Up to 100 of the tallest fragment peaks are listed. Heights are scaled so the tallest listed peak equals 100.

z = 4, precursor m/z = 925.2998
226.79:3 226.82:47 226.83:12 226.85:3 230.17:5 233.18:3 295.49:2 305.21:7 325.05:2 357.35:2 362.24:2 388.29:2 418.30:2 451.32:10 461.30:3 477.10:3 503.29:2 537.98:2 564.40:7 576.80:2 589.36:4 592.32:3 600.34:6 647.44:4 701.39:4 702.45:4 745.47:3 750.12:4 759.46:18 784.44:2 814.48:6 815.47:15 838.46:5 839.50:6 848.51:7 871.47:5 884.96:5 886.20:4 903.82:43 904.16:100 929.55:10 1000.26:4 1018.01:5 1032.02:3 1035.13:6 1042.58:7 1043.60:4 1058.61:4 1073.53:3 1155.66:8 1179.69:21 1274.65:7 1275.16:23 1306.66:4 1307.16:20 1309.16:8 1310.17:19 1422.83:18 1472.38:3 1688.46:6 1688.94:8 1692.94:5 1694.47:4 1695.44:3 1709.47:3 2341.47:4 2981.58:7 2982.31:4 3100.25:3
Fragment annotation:
* 503.29 = y(4)
* 600.34 = y(5)
* 701.39 = y(6)
* 814.48 = y(7)
* 1042.58 = y(9)
* 1155.66 = y(10)
* 1422.83 = y(13)
* 1035.13 = y(16)++
* 362.24 = b(1)
* 461.30 = b(2)
* 589.36 = b(3)
* 702.45 = b(4)
* 839.50 = b(5)
* 815.47 = b(9)++
* 759.46 = b(12)+++
* 848.51 = b(15)+++
* 886.20 = b(16)+++
* 647.44 = LTK(tmtpro) internal
* 305.21 = tag ion
Candidates, best first:
* (tmtpro)-GVQLHNEK(tmtpro)DLTK(tmtpro)PAVLEVITPTQVR (99%)
Molecular formula: C147[13C]21H284N38[15N]6O47 | Bonds covered: 13 of 24 | Observed mass: 3697.170 Da

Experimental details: Enzymatic digestion was performed using trypsin. The mass spectrometer used for acquisition was Orbitrap Fusion Lumos.